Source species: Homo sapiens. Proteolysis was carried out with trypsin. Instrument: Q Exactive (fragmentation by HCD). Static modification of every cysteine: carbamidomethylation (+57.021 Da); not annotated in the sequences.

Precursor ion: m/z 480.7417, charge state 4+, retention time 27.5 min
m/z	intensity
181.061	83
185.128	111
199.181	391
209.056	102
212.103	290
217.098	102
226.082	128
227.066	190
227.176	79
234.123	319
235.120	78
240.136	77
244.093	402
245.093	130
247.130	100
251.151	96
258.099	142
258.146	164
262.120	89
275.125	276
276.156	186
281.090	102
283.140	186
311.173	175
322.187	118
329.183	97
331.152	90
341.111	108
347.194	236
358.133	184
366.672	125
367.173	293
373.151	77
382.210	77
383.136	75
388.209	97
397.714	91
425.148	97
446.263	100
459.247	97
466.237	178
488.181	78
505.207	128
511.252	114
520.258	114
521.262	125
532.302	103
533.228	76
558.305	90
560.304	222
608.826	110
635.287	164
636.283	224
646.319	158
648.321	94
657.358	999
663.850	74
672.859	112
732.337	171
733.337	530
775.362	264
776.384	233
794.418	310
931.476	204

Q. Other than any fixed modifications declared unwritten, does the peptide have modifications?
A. No, nothing to report.

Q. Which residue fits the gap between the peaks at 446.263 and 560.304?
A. The separation is 114.041, consistent with asparagine (N) at residue mass 114.043.

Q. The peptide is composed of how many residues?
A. 18 residues in total.

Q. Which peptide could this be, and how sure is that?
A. DQNFAGATAIHHPNVAEK [99%]

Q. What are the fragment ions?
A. {"AI internal": 185.128, "PN internal": 212.103, "b2-H2O": 226.082, "b2-NH3": 227.066, "NF-CO internal": 234.123, "HP internal": 235.120, "b2": 244.093, "HH-CO internal": 247.130, "IH internal": 251.151, "y2-H2O": 258.146, "NF internal": 262.120, "HH internal": 275.125, "y2": 276.156, "PNV internal": 311.173, "AIH internal": 322.187, "y6++": 329.183, "b3-NH3": 341.111, "y3": 347.194, "b3": 358.133, "PNVA internal": 382.210, "IHH internal": 388.209, "y7++": 397.714, "y4": 446.263, "AIHH internal": 459.247, "y8++": 466.237, "b4-NH3": 488.181, "b4": 505.207, "PNVAE internal": 511.252, "y10++": 558.305, "y5": 560.304, "y11++": 608.826, "y6": 657.358, "y13-H2O++": 663.850, "y13++": 672.859, "y7": 794.418, "y8": 931.476}

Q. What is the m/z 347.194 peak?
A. The ion at m/z 347.194 is y3, corresponding to the last 3 residues (AEK), charge 1+.

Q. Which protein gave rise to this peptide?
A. Lysyl endopeptidase (Q7M135, Lysobacter enzymogenes), residues 138 to 155.

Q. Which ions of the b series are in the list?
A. b2, b3 and b4.

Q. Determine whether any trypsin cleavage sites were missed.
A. No missed cleavages.